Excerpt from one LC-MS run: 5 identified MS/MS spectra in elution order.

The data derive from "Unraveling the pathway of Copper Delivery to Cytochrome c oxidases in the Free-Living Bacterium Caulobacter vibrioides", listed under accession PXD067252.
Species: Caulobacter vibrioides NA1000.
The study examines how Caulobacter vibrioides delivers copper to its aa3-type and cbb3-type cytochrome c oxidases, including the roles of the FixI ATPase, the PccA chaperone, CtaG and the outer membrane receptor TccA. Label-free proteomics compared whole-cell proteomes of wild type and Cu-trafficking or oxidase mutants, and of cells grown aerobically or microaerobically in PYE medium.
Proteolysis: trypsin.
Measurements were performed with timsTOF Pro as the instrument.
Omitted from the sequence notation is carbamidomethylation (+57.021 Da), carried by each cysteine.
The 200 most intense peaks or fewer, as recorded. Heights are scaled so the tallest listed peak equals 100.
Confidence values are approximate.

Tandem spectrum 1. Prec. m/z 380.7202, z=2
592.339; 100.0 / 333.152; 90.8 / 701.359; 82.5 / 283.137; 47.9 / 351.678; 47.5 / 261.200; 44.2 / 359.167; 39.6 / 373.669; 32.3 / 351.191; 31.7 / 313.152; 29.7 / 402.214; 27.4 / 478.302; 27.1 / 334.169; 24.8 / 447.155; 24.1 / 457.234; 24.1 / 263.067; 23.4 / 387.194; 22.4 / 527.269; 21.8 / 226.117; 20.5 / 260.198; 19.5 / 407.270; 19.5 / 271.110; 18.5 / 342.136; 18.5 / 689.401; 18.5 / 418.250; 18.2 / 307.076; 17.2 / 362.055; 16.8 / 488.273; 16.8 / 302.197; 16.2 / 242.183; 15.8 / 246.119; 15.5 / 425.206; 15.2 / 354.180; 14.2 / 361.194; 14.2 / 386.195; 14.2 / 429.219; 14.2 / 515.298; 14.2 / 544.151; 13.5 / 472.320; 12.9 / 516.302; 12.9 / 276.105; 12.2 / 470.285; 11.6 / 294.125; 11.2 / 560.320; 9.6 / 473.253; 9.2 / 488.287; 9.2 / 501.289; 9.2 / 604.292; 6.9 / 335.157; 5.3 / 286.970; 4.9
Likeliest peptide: APNAFLK [0.99]
Fragment ions: y5 = 592.339 | b3 = 283.137 | y4 = 478.302 | y2 = 260.198 | y3 = 407.270 | y6 = 689.401 | b4 = 354.180

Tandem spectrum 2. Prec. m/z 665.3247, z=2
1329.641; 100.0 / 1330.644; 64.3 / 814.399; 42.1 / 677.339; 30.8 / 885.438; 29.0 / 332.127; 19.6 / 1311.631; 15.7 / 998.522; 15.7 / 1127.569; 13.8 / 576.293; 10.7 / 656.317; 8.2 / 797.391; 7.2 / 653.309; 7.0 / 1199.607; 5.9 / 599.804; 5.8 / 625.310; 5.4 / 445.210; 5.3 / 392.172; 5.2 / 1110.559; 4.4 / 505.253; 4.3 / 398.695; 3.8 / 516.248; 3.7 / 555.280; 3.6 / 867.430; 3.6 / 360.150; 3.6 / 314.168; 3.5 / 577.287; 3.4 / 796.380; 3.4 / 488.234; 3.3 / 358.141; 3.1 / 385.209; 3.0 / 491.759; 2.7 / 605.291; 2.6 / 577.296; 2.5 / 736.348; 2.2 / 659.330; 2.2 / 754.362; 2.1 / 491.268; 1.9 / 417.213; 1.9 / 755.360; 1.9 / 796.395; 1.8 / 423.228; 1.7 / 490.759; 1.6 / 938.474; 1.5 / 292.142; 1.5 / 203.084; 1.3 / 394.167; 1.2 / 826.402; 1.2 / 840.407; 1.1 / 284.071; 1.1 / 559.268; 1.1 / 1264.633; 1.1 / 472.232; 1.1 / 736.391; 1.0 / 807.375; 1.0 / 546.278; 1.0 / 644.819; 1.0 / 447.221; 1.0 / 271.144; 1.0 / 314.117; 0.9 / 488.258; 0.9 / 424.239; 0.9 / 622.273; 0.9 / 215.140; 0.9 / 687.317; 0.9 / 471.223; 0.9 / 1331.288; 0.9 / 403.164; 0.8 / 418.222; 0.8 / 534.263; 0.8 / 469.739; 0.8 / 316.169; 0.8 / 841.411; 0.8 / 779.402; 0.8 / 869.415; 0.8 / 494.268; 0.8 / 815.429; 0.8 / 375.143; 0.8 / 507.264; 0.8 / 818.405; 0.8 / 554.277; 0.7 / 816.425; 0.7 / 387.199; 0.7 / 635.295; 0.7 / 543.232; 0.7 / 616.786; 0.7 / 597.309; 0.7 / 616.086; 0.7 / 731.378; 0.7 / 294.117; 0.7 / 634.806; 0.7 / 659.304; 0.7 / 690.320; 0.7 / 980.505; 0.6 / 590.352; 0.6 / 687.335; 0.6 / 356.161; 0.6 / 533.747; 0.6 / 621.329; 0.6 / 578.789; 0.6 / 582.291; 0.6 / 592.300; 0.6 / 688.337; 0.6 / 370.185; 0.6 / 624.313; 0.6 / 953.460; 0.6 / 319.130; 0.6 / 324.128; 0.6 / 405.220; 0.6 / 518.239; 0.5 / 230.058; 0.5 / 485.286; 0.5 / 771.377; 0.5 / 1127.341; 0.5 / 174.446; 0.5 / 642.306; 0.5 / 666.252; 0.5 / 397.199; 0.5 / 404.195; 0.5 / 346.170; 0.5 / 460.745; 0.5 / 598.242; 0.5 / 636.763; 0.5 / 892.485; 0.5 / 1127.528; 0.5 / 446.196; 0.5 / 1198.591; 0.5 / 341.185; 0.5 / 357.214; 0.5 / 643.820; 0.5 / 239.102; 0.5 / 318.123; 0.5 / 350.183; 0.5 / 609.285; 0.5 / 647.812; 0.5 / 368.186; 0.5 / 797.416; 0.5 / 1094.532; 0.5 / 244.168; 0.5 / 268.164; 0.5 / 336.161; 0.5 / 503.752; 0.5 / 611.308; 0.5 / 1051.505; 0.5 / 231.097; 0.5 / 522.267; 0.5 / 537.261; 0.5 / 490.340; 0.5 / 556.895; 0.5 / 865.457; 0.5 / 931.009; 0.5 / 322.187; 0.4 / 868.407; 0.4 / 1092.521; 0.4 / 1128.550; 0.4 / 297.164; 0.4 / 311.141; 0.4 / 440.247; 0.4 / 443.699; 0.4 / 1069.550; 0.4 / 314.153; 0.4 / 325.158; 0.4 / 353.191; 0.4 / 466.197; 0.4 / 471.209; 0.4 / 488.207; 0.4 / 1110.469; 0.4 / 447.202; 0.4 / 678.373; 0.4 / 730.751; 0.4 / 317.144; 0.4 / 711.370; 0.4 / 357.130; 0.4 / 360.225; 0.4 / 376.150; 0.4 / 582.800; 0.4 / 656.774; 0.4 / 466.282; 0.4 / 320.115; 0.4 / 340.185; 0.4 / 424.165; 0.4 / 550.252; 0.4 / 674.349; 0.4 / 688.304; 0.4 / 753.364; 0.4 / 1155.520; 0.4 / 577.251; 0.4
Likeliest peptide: MAELAHTALGCR [0.99]
Fragment ions: precursor = 1329.641 | precursor 13C = 1330.644 | y7 = 814.399 | y6 = 677.339 | y8 = 885.438 | b3 = 332.127 | y9 = 998.522 | y10 = 1127.569 | y5 = 576.293 | precursor-H2O++ = 656.317 | b6 = 653.309 | y11++ = 599.804 | a6 = 625.310 | b4 = 445.210 | y3 = 392.172 | y4 = 505.253 | y7-H2O++ = 398.695 | b5 = 516.248 | y10-H2O++ = 555.280 | y8-H2O = 867.430 | y4-NH3 = 488.234 | int AELA = 385.209 | y5 13C = 577.296 | b7-H2O = 736.348 | y6-H2O = 659.330 | b7 = 754.362 | a4 = 417.213 | b7 13C = 755.360 | y7-H2O = 796.395 | y9-H2O++ = 490.759 | b9 = 938.474 | b2 = 203.084 | y5-NH3 = 559.268 | b8-H2O = 807.375 | b3-H2O = 314.117 | b9++ = 469.739 | y3-NH3 = 375.143 | b6-H2O = 635.295 | y9-H2O = 980.505 | b8-H2O++ = 404.195 | a11 = 1127.528 | y11 = 1198.591 | y2-NH3 = 318.123 | int LAH = 322.187 | y8-NH3 = 868.407 | y3-NH3 13C = 376.150 | b11 = 1155.520

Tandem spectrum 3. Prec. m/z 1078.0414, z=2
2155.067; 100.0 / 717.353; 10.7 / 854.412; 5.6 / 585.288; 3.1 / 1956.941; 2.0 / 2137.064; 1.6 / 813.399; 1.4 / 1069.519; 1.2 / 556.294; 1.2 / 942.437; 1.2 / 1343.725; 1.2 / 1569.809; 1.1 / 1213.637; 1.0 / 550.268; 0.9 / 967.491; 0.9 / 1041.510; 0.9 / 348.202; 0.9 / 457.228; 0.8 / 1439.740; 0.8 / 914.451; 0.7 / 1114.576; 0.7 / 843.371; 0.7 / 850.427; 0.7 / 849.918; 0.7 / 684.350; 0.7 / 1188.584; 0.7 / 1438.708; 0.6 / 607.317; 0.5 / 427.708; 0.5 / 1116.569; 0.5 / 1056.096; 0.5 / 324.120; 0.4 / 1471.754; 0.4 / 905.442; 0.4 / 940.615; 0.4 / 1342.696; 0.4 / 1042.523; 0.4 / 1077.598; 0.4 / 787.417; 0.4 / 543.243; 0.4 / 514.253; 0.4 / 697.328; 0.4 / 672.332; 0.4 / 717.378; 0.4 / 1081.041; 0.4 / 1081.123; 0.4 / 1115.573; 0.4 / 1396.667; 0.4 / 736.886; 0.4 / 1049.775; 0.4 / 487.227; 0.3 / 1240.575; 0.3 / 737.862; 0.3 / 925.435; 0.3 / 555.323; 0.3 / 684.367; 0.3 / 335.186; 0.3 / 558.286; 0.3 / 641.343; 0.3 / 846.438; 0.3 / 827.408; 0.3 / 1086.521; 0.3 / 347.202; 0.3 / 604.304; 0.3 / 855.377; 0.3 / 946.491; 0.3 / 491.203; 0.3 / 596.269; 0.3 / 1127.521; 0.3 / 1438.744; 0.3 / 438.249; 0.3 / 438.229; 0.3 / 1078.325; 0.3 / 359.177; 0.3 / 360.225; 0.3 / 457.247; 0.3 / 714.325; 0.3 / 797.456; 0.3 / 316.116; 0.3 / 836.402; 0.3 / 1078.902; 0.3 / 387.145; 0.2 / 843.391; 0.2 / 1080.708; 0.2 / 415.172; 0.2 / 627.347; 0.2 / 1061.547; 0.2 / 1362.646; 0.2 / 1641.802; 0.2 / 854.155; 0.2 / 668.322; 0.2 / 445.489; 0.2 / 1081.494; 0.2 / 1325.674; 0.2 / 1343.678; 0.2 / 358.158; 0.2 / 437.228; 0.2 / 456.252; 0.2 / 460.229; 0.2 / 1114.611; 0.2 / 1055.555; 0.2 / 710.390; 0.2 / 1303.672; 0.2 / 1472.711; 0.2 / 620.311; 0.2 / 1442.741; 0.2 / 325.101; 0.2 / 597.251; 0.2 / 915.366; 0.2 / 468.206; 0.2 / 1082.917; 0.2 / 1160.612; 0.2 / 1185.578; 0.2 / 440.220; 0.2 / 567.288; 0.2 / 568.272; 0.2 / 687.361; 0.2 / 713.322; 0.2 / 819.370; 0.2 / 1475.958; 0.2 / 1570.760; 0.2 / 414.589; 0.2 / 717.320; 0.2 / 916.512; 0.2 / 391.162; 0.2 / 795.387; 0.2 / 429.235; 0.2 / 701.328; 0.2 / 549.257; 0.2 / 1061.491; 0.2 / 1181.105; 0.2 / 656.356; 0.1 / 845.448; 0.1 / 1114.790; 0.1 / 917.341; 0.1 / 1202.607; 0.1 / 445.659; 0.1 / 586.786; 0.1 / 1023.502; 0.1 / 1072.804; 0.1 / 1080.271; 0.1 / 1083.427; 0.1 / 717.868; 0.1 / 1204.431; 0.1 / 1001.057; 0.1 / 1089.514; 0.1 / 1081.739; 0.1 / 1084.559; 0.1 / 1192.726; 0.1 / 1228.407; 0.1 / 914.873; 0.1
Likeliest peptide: VVEEGAVEEVFLHPASDTAR [0.90]
Fragment ions: precursor = 2155.067 | y7 = 717.353 | y8 = 854.412 | b6 = 585.288 | y18 = 1956.941 | b8 = 813.399 | precursor-NH3++ = 1069.519 | b9 = 942.437 | y11 = 1213.637 | y9 = 967.491 | b10 = 1041.510 | b4 = 457.228 | y17++ = 914.451 | y16++ 13C = 850.427 | y16++ = 849.918 | b7 = 684.350 | b11 = 1188.584 | y11++ = 607.317 | y17-H2O++ = 905.442 | b10 13C = 1042.523 | b5 = 514.253 | y3 = 347.202 | y8-H2O = 836.402 | b8-H2O = 795.387 | a4 = 429.235 | b10-H2O = 1023.502

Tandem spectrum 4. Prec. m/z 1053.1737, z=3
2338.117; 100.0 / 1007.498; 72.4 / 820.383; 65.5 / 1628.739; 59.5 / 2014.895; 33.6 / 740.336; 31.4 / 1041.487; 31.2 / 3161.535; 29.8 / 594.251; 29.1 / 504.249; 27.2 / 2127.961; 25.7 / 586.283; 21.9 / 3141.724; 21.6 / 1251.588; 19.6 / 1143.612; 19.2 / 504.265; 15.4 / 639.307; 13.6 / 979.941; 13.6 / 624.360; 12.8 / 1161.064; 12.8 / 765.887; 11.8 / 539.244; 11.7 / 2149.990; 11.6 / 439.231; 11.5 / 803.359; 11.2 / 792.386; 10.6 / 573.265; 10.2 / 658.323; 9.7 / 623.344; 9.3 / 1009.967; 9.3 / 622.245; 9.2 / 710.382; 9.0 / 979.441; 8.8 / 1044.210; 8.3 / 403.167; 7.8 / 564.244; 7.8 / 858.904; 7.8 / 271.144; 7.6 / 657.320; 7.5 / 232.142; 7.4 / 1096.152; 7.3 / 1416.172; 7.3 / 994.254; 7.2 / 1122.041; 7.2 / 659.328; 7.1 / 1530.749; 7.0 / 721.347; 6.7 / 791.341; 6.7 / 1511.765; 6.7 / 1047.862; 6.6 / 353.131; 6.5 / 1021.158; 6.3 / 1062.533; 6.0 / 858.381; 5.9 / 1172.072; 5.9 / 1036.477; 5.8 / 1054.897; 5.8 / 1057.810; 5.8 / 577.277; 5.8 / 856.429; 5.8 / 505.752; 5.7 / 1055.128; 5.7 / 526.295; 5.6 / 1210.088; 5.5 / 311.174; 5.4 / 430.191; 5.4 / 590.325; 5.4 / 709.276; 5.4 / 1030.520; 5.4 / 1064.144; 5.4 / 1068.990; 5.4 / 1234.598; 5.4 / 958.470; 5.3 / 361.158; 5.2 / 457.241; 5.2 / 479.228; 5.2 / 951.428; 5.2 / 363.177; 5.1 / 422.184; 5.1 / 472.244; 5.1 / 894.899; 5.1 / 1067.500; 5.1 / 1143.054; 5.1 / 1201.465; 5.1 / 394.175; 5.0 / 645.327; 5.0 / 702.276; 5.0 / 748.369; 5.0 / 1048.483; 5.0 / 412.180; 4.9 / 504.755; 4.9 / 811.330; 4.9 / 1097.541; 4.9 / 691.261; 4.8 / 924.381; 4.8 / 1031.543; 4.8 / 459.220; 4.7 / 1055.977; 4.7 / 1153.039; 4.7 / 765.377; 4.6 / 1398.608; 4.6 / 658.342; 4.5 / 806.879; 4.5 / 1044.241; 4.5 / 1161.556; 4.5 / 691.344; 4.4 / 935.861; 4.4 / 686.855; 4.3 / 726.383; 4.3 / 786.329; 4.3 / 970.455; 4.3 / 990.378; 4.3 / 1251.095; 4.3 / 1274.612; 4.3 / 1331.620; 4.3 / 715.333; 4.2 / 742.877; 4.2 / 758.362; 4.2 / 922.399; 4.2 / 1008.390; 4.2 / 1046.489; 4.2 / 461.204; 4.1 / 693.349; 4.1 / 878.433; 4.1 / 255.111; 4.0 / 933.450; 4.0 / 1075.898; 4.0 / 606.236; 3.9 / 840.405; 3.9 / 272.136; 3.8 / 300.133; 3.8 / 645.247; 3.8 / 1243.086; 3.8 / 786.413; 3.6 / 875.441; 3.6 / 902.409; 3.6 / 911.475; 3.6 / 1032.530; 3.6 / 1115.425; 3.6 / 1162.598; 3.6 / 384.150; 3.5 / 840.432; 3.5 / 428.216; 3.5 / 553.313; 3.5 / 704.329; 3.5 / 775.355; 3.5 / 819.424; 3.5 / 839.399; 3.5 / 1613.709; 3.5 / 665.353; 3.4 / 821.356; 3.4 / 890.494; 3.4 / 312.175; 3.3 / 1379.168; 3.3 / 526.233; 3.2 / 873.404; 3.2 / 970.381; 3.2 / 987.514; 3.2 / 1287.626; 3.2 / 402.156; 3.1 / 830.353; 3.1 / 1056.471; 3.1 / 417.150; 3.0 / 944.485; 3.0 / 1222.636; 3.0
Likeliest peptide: NLTQEAYPILGGNASP[+15.9949]SNSGYPAVYDVMGR [0.90]
Fragment ions: y23 = 2338.117 | y9 = 1007.498 | b7 = 820.383 | y15 = 1628.739 | y20 = 2014.895 | y6 = 740.336 | y9++ = 504.249 | y21 = 2127.961 | b5 = 586.283 | b10 = 1143.612 | b6-H2O = 639.307 | y19++ 13C = 979.941 | b4-H2O = 439.231 | b7-NH3 = 803.359 | a7 = 792.386 | int P[+15.9949]SNSGY = 622.245 | y19++ = 979.441 | int DVMG = 403.167 | b6 = 657.320 | y2 = 232.142 | b15-H2O = 1511.765 | y16++ = 858.381 | y5 = 577.277 | b3-H2O = 311.174 | int TQEA = 430.191 | b9 = 1030.520 | b4 = 457.241 | y3 = 363.177 | int PAVYDV = 645.327 | y9++ 13C = 504.755 | y21-NH3++ = 1055.977 | y24++ = 1251.095 | int EAYP = 461.204 | y7 = 839.399 | y21-NH3++ 13C = 1056.471

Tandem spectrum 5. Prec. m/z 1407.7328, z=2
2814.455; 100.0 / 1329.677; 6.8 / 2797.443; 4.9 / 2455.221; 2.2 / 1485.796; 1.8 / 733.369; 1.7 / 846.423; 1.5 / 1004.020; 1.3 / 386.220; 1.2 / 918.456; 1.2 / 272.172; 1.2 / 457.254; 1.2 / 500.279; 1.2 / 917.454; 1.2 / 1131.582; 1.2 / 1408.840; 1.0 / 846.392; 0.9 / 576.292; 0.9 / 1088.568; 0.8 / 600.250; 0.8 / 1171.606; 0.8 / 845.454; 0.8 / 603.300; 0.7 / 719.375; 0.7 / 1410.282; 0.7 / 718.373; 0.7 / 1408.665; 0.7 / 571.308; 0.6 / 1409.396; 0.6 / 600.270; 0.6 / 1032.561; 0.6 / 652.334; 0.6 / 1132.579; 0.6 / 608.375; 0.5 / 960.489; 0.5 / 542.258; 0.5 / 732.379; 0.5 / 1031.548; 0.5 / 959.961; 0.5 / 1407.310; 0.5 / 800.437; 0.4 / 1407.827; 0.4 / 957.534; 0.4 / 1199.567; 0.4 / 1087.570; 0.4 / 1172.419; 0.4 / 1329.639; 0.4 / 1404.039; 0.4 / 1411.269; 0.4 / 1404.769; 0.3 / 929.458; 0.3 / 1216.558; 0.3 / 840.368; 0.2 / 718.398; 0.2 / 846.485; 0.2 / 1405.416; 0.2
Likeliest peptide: FIVNGSNINQEIPGSLTLAQFNANPR [0.90]
Fragment ions: precursor = 2814.455 | b12 = 1329.677 | y23 = 2455.221 | y14 = 1485.796 | y7 = 846.423 | y3 = 386.220 | y8 13C = 918.456 | y2 = 272.172 | y4 = 457.254 | y8 = 917.454 | y10 = 1131.582 | b8 = 845.454 | y6 = 718.373 | y10 13C = 1132.579 | b7 = 732.379 | b11-NH3 = 1199.567 | b10 = 1087.570